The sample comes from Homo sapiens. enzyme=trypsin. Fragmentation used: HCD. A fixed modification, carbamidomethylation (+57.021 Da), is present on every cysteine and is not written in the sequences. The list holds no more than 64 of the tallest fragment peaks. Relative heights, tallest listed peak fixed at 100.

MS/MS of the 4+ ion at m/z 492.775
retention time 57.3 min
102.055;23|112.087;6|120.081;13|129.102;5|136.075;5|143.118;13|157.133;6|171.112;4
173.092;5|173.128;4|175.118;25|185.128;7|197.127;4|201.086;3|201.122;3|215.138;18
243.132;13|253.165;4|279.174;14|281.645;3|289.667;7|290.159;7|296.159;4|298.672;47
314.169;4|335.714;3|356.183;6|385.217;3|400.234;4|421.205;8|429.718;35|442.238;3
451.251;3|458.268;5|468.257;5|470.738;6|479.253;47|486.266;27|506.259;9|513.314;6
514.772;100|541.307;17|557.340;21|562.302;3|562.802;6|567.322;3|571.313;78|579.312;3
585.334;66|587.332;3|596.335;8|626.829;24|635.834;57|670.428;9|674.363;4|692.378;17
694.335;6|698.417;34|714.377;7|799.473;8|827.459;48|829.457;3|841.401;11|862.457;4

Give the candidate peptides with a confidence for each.
LRDTVLELAVFDQHRR
Confidence: confident, 99%

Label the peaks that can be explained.
175.12 y1, 596.34 y4, 298.67 y4²⁺, 356.18 y5²⁺, 429.72 y6²⁺, 479.25 y7²⁺, 514.77 y8²⁺, 571.31 y9²⁺, 635.83 y10²⁺, 692.38 y11²⁺, 385.22 b3, 486.27 b4, 585.33 b5, 698.42 b6, 827.46 b7, 451.25 y3-NH3, 579.31 y4-NH3, 290.16 y4-NH3²⁺, 694.34 y5-NH3, 841.40 y6-NH3, 421.21 y6-NH3²⁺, 470.74 y7-NH3²⁺, 506.26 y8-NH3²⁺, 562.30 y9-H2O²⁺, 562.80 y9-NH3²⁺, 626.83 y10-H2O²⁺, 253.17 b2-NH3, 468.26 b4-H2O, 567.32 b5-H2O, 458.27 a4, 557.34 a5, 143.12 internal-AV-CO, 157.13 internal-LA-CO, 171.11 internal-AV, 173.13 internal-TV-CO, 185.13 internal-LA, 201.12 internal-TV, 215.14 internal-LE-CO, 243.13 internal-LE, 296.16 internal-ELA-H2O, 314.17 internal-ELA, 102.06 immonium E, 112.09 immonium R-NH3, 120.08 immonium F

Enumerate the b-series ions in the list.
b3, b4, b5, b6 and b7.

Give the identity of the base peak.
What appears at m/z 514.772 is y8²⁺, namely the last 8 residues (AVFDQHRR), charge 2+.

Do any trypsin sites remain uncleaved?
2, namely after R2 and R15.

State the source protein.
Nuclear pore membrane glycoprotein 210-like (NUP210L, Q5VU65), residues 793 to 808.